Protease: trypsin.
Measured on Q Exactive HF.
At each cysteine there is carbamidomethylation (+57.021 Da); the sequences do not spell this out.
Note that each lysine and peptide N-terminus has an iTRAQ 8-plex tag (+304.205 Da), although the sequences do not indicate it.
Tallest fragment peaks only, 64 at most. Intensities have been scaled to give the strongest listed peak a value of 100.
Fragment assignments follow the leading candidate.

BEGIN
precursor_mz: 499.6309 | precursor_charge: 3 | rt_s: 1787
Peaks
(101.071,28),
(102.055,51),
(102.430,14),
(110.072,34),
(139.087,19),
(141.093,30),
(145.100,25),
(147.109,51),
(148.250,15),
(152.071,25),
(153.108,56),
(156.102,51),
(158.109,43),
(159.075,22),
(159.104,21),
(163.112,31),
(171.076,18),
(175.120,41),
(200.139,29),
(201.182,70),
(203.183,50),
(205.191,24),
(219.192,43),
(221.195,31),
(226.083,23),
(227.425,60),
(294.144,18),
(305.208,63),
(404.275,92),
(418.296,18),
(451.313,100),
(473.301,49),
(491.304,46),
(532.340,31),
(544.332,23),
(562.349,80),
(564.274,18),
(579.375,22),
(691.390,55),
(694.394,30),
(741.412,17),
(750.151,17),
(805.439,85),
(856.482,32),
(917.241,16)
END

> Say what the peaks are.
imm Q = 101.071, imm E = 102.055, b1 = 404.275, y1 = 451.313, b2-H2O = 473.301, b2 = 491.304, b3-H2O = 544.332, b3 = 562.349, y2 = 579.375, b4 = 691.390, b5 = 805.439

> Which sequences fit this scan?
- VSAENLQK	confident

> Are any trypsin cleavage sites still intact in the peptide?
The peptide contains none.